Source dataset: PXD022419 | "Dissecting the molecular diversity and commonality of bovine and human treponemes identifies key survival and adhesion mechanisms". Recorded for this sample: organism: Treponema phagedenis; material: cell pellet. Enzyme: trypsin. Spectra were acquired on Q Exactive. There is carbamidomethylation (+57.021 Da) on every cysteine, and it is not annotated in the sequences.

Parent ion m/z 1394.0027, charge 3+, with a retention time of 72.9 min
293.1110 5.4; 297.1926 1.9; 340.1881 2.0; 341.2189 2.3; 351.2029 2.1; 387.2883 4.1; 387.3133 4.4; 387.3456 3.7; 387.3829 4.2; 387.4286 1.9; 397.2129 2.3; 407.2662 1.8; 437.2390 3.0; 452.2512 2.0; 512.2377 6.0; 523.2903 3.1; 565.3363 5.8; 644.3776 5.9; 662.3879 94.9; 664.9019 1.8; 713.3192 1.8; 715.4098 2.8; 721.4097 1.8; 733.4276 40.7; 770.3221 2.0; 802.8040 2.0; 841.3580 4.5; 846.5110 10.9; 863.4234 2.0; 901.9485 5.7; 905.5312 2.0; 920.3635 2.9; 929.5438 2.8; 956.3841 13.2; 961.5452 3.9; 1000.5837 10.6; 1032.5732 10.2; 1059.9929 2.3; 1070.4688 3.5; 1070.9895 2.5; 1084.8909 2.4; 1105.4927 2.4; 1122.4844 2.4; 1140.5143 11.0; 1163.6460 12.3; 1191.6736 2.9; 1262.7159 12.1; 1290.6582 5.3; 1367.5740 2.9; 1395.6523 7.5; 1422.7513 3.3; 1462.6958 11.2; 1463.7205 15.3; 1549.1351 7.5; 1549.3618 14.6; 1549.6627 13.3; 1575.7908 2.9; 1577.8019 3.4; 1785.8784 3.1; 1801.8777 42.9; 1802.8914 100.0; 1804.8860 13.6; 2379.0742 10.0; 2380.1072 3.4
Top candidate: APKPEPIGPIYVCNGCAYEYVPELGDEEADIAPGTLFK
ID confidence: good, 90%
Next best: none close
Modified residues: only the fixed ones
Calculated mass: 4178.9857 Da
Bond coverage: 18 of 37
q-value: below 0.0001
Source protein: Cyclohex-1-ene-1-carbonyl-CoA dehydrogenase (FUT82_13575, A0A0B7GZ80)
Precursor neutral mass: 4178.986 Da
Order taken from the database: A1-K3, P4-E5, P6-I7, G8-I10, N14-Y20, P22-E23, G25-D26, I31-A32, G34-T35, L36-K38
Identified fragments:
293.1110 5.4 int YE; 297.1926 1.9 b3; 340.1881 2.0 int EPI; 341.2189 2.3 ?; 351.2029 2.1 ?; 387.2883 4.1 ?; 387.3133 4.4 ?; 387.3456 3.7 ?; 387.3829 4.2 ?; 387.4286 1.9 ?; 397.2129 2.3 ?; 407.2662 1.8 y3; 437.2390 3.0 int PEPI; 452.2512 2.0 int PKPE; 512.2377 6.0 int PELGD; 523.2903 3.1 b5; 565.3363 5.8 y5; 644.3776 5.9 y6-H2O; 662.3879 94.9 y6; 664.9019 1.8 ?; 713.3192 1.8 ?; 715.4098 2.8 b7-H2O; 721.4097 1.8 ?; 733.4276 40.7 b7; 770.3221 2.0 ?; 802.8040 2.0 ?; 841.3580 4.5 ?; 846.5110 10.9 y8; 863.4234 2.0 ?; 901.9485 5.7 ?; 905.5312 2.0 ?; 920.3635 2.9 ?; 929.5438 2.8 ?; 956.3841 13.2 ?; 961.5452 3.9 y9; 1000.5837 10.6 b10; 1032.5732 10.2 y10; 1059.9929 2.3 ?; 1070.4688 3.5 ?; 1070.9895 2.5 ?; 1084.8909 2.4 ?; 1105.4927 2.4 ?; 1122.4844 2.4 ?; 1140.5143 11.0 b20++; 1163.6460 12.3 b11; 1191.6736 2.9 ?; 1262.7159 12.1 b12; 1290.6582 5.3 y12; 1367.5740 2.9 ?; 1395.6523 7.5 ?; 1422.7513 3.3 b13; 1462.6958 11.2 y14; 1463.7205 15.3 ?; 1549.1351 7.5 ?; 1549.3618 14.6 ?; 1549.6627 13.3 ?; 1575.7908 2.9 y15; 1577.8019 3.4 ?; 1785.8784 3.1 ?; 1801.8777 42.9 y17; 1802.8914 100.0 ?; 1804.8860 13.6 ?; 2379.0742 10.0 ?; 2380.1072 3.4 ?